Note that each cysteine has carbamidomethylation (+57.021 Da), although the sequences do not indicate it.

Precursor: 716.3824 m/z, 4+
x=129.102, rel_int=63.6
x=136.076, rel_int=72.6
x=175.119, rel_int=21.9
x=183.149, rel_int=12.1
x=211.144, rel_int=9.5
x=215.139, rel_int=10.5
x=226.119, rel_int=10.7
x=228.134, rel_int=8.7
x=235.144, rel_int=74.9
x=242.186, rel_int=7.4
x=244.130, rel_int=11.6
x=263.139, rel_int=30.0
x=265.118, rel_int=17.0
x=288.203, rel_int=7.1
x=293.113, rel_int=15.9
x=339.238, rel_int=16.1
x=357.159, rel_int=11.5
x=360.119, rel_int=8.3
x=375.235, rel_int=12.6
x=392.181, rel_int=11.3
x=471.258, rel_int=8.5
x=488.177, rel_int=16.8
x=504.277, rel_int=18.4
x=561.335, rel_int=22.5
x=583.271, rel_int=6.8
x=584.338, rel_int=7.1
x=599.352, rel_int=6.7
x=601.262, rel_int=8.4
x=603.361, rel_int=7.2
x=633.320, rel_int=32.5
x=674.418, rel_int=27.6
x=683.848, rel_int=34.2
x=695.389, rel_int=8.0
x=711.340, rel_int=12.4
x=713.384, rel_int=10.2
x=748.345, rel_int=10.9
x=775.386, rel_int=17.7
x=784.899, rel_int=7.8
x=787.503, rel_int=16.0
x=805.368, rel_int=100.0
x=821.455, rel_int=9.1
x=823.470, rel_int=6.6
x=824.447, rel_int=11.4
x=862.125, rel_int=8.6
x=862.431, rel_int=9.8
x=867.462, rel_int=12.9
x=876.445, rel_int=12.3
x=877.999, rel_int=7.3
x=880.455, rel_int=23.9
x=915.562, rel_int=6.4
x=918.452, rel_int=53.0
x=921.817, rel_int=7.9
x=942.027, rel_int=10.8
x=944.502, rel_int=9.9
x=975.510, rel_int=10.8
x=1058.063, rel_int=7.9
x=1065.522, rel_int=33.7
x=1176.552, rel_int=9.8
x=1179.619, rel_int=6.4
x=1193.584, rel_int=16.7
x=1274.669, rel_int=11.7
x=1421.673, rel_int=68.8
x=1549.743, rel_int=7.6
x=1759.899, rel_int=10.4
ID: VYELDKNLKPIKPMQFLGDEETVR (secure, 99%)
Modifications: none; Elemental formula: C129H208N32O39S; Theoretical neutral mass: 2861.4997 Da; Intensity explained: 70%; Organism: Homo sapiens; Observed mass: 2861.500 Da; Order taken from the database: D5-K6, P10-I11, P13-M14, T22-V23
Fragment ions: y1 (175.119), y3 (375.235), y4 (504.277), y5 (633.320), y6 (748.345), y7 (805.368), y8 (918.452), y9 (1065.522), y10 (1193.584), y12 (1421.673), y12²⁺ (711.340), y13²⁺ (775.386), y15 (1759.899), y15²⁺ (880.455), y16²⁺ (944.502), y18²⁺ (1058.063), y20²⁺ (1179.619), y21³⁺ (824.447), y22³⁺ (867.462), y23³⁺ (921.817), b2 (263.139), b3 (392.181), b7 (862.431), b8 (975.510), y4-NH3²⁺ (244.130), y10-NH3 (1176.552), a2 (235.144), PI-CO internal (183.149), PI internal (211.144), NL internal (228.134), LK internal (242.186), YE-CO internal (265.118), YE internal (293.113), LKP internal (339.238), PMQ internal (357.159), LDKN internal (471.258), PIKPMQ internal (695.389), immonium Y (136.076)

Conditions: The sample derives from Homo sapiens. The sample: clinical group: histologically normal; time: adult; material: natural killer cells; extract: basic reversed-phase peptide fractionation; method: basic reversed-phase fractionation, LTQ Orbitrap Elite; fraction: 21. These are HCD spectra.